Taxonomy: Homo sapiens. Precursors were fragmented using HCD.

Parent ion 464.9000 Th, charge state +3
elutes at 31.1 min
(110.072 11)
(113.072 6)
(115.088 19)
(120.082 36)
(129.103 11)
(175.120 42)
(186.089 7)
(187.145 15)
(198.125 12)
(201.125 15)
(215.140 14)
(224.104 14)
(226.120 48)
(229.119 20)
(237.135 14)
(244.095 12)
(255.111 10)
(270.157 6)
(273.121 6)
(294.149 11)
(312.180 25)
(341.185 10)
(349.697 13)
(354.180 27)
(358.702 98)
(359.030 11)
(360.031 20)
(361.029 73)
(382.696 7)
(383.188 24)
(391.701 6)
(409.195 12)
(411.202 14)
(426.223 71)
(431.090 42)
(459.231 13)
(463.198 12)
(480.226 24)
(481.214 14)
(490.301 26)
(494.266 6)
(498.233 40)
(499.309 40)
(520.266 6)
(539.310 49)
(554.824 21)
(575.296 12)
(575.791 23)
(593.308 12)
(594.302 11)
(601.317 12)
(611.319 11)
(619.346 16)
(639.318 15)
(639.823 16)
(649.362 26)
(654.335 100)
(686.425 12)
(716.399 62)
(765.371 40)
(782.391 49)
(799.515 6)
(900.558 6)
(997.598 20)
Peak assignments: y1 at 175.12, y2 at 312.18, y3 at 426.22, y4 at 539.31, y4^2 at 270.16, y5 at 654.34, y6 at 782.39, y6^2 at 391.70, y9^2 at 520.27, b2 at 226.12, b3 at 354.18, b4 at 411.20, b5 at 498.23, b6 at 611.32, y3-NH3 at 409.20, y6-NH3 at 765.37, y6-H2O^2 at 382.70, y6-NH3^2 at 383.19, y10-H2O^2 at 575.30, y10-NH3^2 at 575.79, y11-H2O^2 at 639.32, y11-NH3^2 at 639.82, b5-H2O at 480.23, b6-H2O at 593.31, a2 at 198.13, parent-NH3^3 at 459.23, internal QG at 186.09, internal SI at 201.13, internal DI at 229.12, internal QD at 244.10, internal QGS-H2O at 255.11, internal QGS at 273.12, immonium H at 110.07
Sequence: PQQGSIQDINHR (confidence 90%)
Elemental formula: C57H93N21O20
Bonds covered: 10 of 11
Source protein: Interleukin-36 alpha (IL36A, Q9UHA7)
Position in protein: 10-21
Observed mass: 1391.678 Da
Residues the ladder does not order: P1-Q2